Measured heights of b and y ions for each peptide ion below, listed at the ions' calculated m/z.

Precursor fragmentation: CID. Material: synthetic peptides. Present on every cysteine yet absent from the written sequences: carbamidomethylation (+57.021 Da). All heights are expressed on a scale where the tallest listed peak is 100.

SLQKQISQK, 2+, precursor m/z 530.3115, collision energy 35
201.123; 18% = b_2
229.142; 1% = b_4++
275.171; 8% = y_2
293.171; 2% = b_5++
302.177; 1% = y_5++
329.182; 16% = b_3
362.203; 66% = y_3
366.224; 1% = y_6++
393.229; 2% = b_7++
430.253; 32% = y_7++
457.259; 91% = b_8++
457.277; 91% = b_4
475.287; 37% = y_4
486.795; 26% = y_8++
585.336; 35% = b_5
603.346; 60% = y_5
698.420; 39% = b_6
731.441; 100% = y_6
785.452; 16% = b_7
859.500; 53% = y_7
913.510; 31% = b_8

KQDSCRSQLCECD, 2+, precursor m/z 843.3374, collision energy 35
257.161; 2% = b_2
294.075; 24% = y_2
372.188; 21% = b_3
388.179; 1% = b_6++
423.118; 8% = y_3
431.695; 2% = b_7++
459.220; 1% = b_4
495.725; 2% = b_8++
534.216; 1% = y_8++
552.267; 10% = b_9++
583.149; 39% = y_4
619.250; 9% = b_5
632.282; 28% = b_10++
657.747; 1% = y_10++
696.803; 80% = b_11++
715.261; 6% = y_11++
775.352; 19% = b_6
776.819; 98% = b_12++
779.290; 27% = y_12++
824.291; 7% = y_6
862.384; 12% = b_7
911.323; 6% = y_7
990.442; 42% = b_8
1067.424; 14% = y_8
1103.526; 100% = b_9
1227.455; 7% = y_9
1263.557; 7% = b_10
1314.487; 79% = y_10
1392.599; 22% = b_11
1429.514; 44% = y_11
1557.573; 16% = y_12

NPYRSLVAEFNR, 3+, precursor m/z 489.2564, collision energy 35
175.119; 8% = y_1
212.103; 5% = b_2
218.619; 1% = y_3++
266.137; 3% = b_4++
289.162; 6% = y_2
309.653; 7% = b_5++
318.659; 23% = y_5++
366.195; 37% = b_6++
368.193; 21% = y_6++
375.166; 3% = b_3
415.730; 73% = b_7++
424.735; 4% = y_7++
436.230; 56% = y_3
451.248; 100% = b_8++
468.251; 8% = y_8++
515.769; 14% = b_9++
531.267; 4% = b_4
546.301; 6% = y_9++
565.273; 47% = y_4
589.304; 5% = b_10++
618.299; 14% = b_5
627.833; 40% = y_10++
636.310; 91% = y_5
646.325; 5% = b_11++
676.359; 12% = y_11++
731.383; 23% = b_6
735.378; 32% = y_6
830.452; 16% = b_7
848.462; 2% = y_7
901.489; 2% = b_8
935.495; 1% = y_8
1030.532; 1% = b_9

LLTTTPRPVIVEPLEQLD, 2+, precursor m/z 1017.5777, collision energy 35
328.223; 1% = b_3
375.187; 3% = y_3
429.271; 1% = b_4
490.300; 1% = b_9++
504.230; 3% = y_4
530.318; 3% = b_5
546.842; 1% = b_10++
596.377; 1% = b_11++
617.314; 1% = y_5
627.371; 1% = b_6
660.898; 1% = b_12++
704.396; 1% = y_12++
709.424; 3% = b_13++
714.367; 79% = y_6
752.922; 7% = y_13++
783.472; 8% = b_7
803.446; 8% = y_14++
830.488; 13% = b_15++
843.409; 23% = y_7
853.970; 9% = y_15++
880.525; 3% = b_8
894.517; 29% = b_16++
904.494; 26% = y_16++
942.478; 53% = y_8
951.059; 99% = b_17++
961.036; 5% = y_17++
979.594; 15% = b_9
1055.562; 7% = y_9
1092.678; 22% = b_10
1154.630; 1% = y_10
1191.746; 49% = b_11
1251.683; 6% = y_11
1320.789; 100% = b_12
1407.784; 1% = y_12
1417.841; 2% = b_13
1504.837; 28% = y_13
1530.925; 10% = b_14
1605.885; 7% = y_14
1659.968; 15% = b_15
1706.932; 1% = y_15
1788.027; 1% = b_16
1807.980; 1% = y_16

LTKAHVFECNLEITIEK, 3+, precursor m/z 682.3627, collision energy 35
195.123; 1% = y_3++
207.639; 1% = b_4++
215.139; 6% = b_2
276.155; 8% = y_2
276.169; 8% = b_5++
302.189; 2% = y_5++
343.234; 5% = b_3
389.239; 11% = y_3
399.237; 11% = b_7++
414.271; 3% = b_4
423.253; 6% = y_7++
463.758; 13% = b_8++
480.274; 5% = y_8++
490.287; 26% = y_4
543.774; 27% = b_9++
551.330; 33% = b_5
560.289; 23% = y_9++
600.795; 41% = b_10++
603.371; 50% = y_5
624.811; 15% = y_10++
650.398; 100% = b_6
657.337; 76% = b_11++
698.345; 17% = y_11++
721.858; 26% = b_12++
732.414; 79% = y_6
747.879; 10% = y_12++
778.401; 16% = b_13++
797.467; 12% = b_7
816.409; 13% = y_13++
828.924; 17% = b_14++
845.498; 31% = y_7
851.927; 14% = y_14++
885.466; 19% = b_15++
915.975; 53% = y_15++
926.509; 13% = b_8
949.988; 15% = b_16++
959.541; 21% = y_8
966.498; 67% = y_16++
1086.540; 6% = b_9
1119.571; 16% = y_9
1200.583; 3% = b_10
1248.614; 9% = y_10
1313.667; 1% = b_11
1395.682; 3% = y_11
1442.710; 1% = b_12
1494.751; 1% = y_12
1555.794; 1% = b_13

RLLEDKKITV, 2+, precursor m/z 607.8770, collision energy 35
219.134; 3% = y_2
270.192; 1% = b_2
294.708; 1% = y_5++
314.177; 1% = b_5++
332.218; 1% = y_3
352.221; 16% = y_6++
378.224; 1% = b_6++
383.277; 1% = b_3
442.272; 17% = b_7++
460.313; 4% = y_4
473.284; 2% = y_8++
498.814; 58% = b_8++
512.319; 5% = b_4
549.338; 100% = b_9++
588.408; 12% = y_5
627.346; 25% = b_5
703.435; 2% = y_6
755.441; 10% = b_6
832.477; 1% = y_7
883.536; 11% = b_7
945.562; 1% = y_8
996.620; 4% = b_8
1058.646; 1% = y_9
1097.668; 1% = b_9

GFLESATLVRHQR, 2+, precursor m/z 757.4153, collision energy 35
303.178; 7% = y_2
318.181; 5% = b_3
404.749; 4% = y_6++
440.236; 30% = y_3
447.224; 5% = b_4
455.272; 5% = y_7++
490.791; 4% = y_8++
534.256; 100% = b_5
534.307; 100% = y_9++
596.338; 8% = y_4
598.828; 6% = y_10++
605.293; 2% = b_6
606.330; 4% = b_11++
655.370; 9% = y_11++
670.359; 14% = b_12++
695.406; 6% = y_5
706.341; 6% = b_7
808.490; 4% = y_6
819.425; 3% = b_8
909.538; 3% = y_7
918.493; 2% = b_9
980.575; 5% = y_8
1067.607; 2% = y_9
1074.594; 25% = b_10
1196.649; 1% = y_10
1211.653; 11% = b_11
1309.734; 1% = y_11
1339.712; 31% = b_12

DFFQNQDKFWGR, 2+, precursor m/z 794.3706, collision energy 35
232.140; 2% = y_2
263.103; 5% = b_2
404.709; 1% = y_6++
410.171; 6% = b_3
418.220; 22% = y_3
468.738; 1% = y_7++
512.230; 1% = b_8++
525.759; 3% = y_8++
538.230; 2% = b_4
565.288; 33% = y_4
589.789; 7% = y_9++
652.273; 4% = b_5
663.323; 58% = y_10++
678.804; 1% = b_10++
693.383; 47% = y_5
707.315; 1% = b_11++
736.857; 100% = y_11++
780.331; 7% = b_6
808.410; 15% = y_6
895.358; 9% = b_7
936.469; 14% = y_7
1023.453; 3% = b_8
1050.512; 35% = y_8
1170.521; 14% = b_9
1178.570; 11% = y_9
1325.639; 4% = y_10
1356.601; 6% = b_10
1413.622; 2% = b_11

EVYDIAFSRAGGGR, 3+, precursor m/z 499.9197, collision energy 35
173.595; 1% = y_4++
175.119; 1% = y_1
209.114; 2% = y_5++
229.118; 2% = b_2
232.140; 1% = y_2
287.164; 5% = y_6++
289.162; 2% = y_3
330.680; 22% = y_7++
346.183; 16% = y_4
392.182; 1% = b_3
404.215; 44% = y_8++
417.220; 29% = y_5
439.733; 100% = y_9++
496.275; 1% = y_10++
507.209; 1% = b_4
541.269; 2% = b_9++
553.789; 28% = y_11++
573.322; 1% = y_6
605.299; 1% = b_11++
620.293; 1% = b_5
633.809; 1% = b_12++
635.320; 29% = y_12++
660.354; 1% = y_7
662.320; 1% = b_13++
684.855; 1% = y_13++
691.330; 1% = b_6
807.422; 1% = y_8
838.398; 1% = b_7
878.459; 1% = y_9
925.430; 1% = b_8

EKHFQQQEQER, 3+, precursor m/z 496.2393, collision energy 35
175.119; 36% = y_1
216.614; 4% = y_3++
258.145; 18% = b_2
281.135; 10% = y_4++
304.162; 37% = y_2
335.669; 16% = b_5++
345.164; 3% = y_5++
395.204; 10% = b_3
409.194; 18% = y_6++
432.220; 82% = y_3
473.223; 53% = y_7++
542.272; 22% = b_4
546.757; 48% = y_8++
561.263; 100% = y_4
615.286; 53% = y_9++
670.331; 28% = b_5
679.334; 8% = y_10++
689.321; 76% = y_5
798.389; 1% = b_6
817.380; 22% = y_6

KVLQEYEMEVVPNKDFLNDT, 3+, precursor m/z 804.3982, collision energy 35
228.171; 1% = b_2
235.092; 1% = y_2
235.160; 1% = b_4++
341.255; 4% = b_3
349.135; 5% = y_3
381.213; 1% = b_6++
462.219; 4% = y_4
469.313; 3% = b_4
483.730; 1% = y_8++
511.255; 7% = b_8++
532.256; 30% = y_9++
575.776; 17% = b_9++
581.791; 5% = y_10++
598.356; 4% = b_5
609.288; 23% = y_5
625.310; 73% = b_10++
631.325; 2% = y_11++
674.844; 86% = b_11++
695.846; 3% = y_12++
723.371; 21% = b_12++
724.315; 10% = y_6
761.366; 8% = y_13++
761.419; 8% = b_6
780.392; 6% = b_13++
825.888; 1% = y_14++
844.440; 3% = b_14++
852.410; 3% = y_7
890.462; 4% = b_7
901.953; 17% = b_15++
907.419; 2% = y_15++
966.453; 3% = y_8
975.487; 57% = b_16++
1021.502; 4% = b_8
1032.030; 100% = b_17++
1063.505; 62% = y_9
1089.051; 70% = b_18++
1092.512; 3% = y_18++
1142.046; 2% = y_19++
1146.564; 17% = b_19++
1150.545; 12% = b_9
1162.574; 6% = y_10
1249.613; 19% = b_10
1261.642; 2% = y_11
1348.682; 24% = b_11
1390.685; 1% = y_12
1445.734; 1% = b_12
1559.777; 1% = b_13
1802.899; 1% = b_15

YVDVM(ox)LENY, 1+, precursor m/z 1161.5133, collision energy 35
378.166; 4% = b_3
425.167; 2% = y_3
477.234; 4% = b_4
538.251; 4% = y_4
624.270; 35% = b_5
685.286; 39% = y_5
737.354; 47% = b_6
784.355; 14% = y_6
866.396; 100% = b_7
899.382; 20% = y_7
980.439; 86% = b_8
998.450; 5% = y_8

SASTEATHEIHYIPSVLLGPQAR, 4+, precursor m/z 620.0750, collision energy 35
236.137; 4% = y_4++
246.108; 1% = b_3
246.156; 1% = y_2
264.648; 4% = y_5++
321.190; 6% = y_6++
374.215; 2% = y_3
377.732; 3% = y_7++
393.175; 1% = b_8++
427.266; 1% = y_8++
443.202; 1% = b_12+++
471.267; 61% = y_4
476.199; 1% = b_5
480.897; 1% = b_13+++
484.277; 1% = y_13+++
514.238; 1% = b_10++
519.309; 1% = y_10++
521.972; 1% = y_14+++
528.289; 73% = y_5
542.258; 1% = b_15+++
547.236; 1% = b_6
575.281; 3% = b_16+++
575.851; 2% = y_11++
610.672; 4% = y_16+++
641.373; 18% = y_6
648.284; 1% = b_7
657.382; 1% = y_12++
664.299; 1% = b_12++
668.034; 1% = y_18+++
669.678; 79% = b_19+++
702.029; 1% = b_20+++
720.841; 4% = b_13++
725.912; 1% = y_13++
754.457; 2% = y_7
768.394; 1% = b_22+++
769.368; 1% = b_14++
782.454; 1% = y_14++
785.342; 1% = b_8
797.420; 1% = y_22+++
812.884; 5% = b_15++
853.525; 27% = y_8
862.418; 77% = b_16++
918.960; 100% = b_17++
940.557; 1% = y_9
975.502; 10% = b_18++
1004.013; 10% = b_19++
1027.469; 1% = b_10
1052.539; 1% = b_20++
1164.528; 1% = b_11
1327.591; 1% = b_12
1440.675; 1% = b_13